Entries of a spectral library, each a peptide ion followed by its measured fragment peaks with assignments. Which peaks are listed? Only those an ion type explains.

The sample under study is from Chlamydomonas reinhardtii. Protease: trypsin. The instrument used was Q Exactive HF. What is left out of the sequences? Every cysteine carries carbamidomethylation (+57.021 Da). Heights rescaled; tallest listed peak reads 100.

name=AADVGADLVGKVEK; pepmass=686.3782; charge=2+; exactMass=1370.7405
# m/e|relative abundance|Annotation
143.082|2|b(2)
258.109|18|b(3)
329.182|6|a(4)
343.160|3|int(ADVG)
357.176|5|b(4)
375.222|3|y(3)
503.320|2|y(4)
508.292|3|y(10)++
542.328|2|y(5)-H2O
557.826|3|y(11)++
560.341|23|y(5)
659.407|11|y(6)
772.489|14|y(7)
887.521|19|y(8)
958.552|16|y(9)
1015.577|100|y(10)
1229.656|8|y(12)
END
Posterior probability: 99%

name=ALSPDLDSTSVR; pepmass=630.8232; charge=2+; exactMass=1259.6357
# m/e|relative abundance|Annotation
157.134|7|a(2)
175.120|11|y(1)
185.129|8|b(2)
213.087|8|int(PD)
272.165|5|b(3)
300.119|6|int(SPD)
484.244|4|b(5)
495.248|18|y(9)++
549.302|49|y(5)
595.318|7|y(11)++
622.308|6|precursor-NH3++
664.329|76|y(6)
777.410|86|y(7)
892.434|98|y(8)
989.488|100|y(9)
1076.522|73|y(10)
END
Posterior probability: 99%

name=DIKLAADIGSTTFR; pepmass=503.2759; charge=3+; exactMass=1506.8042
# m/e|relative abundance|Annotation
175.119|7|y(1)
201.125|9|a(2)
423.234|9|y(3)
452.286|5|b(4)-H2O
470.298|9|b(4)
524.283|21|y(4)
611.313|24|y(5)
650.326|26|y(6)-H2O
668.336|100|y(6)
727.400|40|b(7)
END
Posterior probability: 99%

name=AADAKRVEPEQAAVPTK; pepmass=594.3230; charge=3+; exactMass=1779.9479
# m/e|relative abundance|Annotation
129.103|11|y(1)-H2O
143.082|9|b(2)
147.113|10|y(1)
248.160|11|y(2)
258.108|12|b(3)
327.203|10|y(3)-H2O
345.213|100|y(3)
355.160|21|int(PEQ)
444.281|9|y(4)
469.757|9|b(9)++
534.279|11|b(10)++
586.354|16|y(6)
598.304|33|b(11)++
633.825|60|b(12)++
660.837|13|b(13)-NH3++
669.342|33|b(13)++
813.457|18|a(8)
841.450|84|b(8)
END
Posterior probability: 99%

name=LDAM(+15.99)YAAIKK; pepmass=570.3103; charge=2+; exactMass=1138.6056
# m/e|relative abundance|Annotation
129.103|57|y(1)-H2O
130.087|8|y(1)-NH3
136.076|16|imm Y
147.113|15|y(1)
201.125|14|a(2)
229.118|30|b(2)
275.207|35|y(2)
300.157|21|b(3)
306.147|15|int(YAA)
334.107|13|int(DAM(+15.99))
388.294|16|y(3)
453.184|13|int(AM(+15.99)YA)
459.332|16|y(4)
530.367|40|y(5)
538.309|9|precursor-CH4SO++
617.297|27|b(6)-CH4SO
693.437|100|y(6)
962.538|96|y(9)-CH4SO
END
Posterior probability: 99%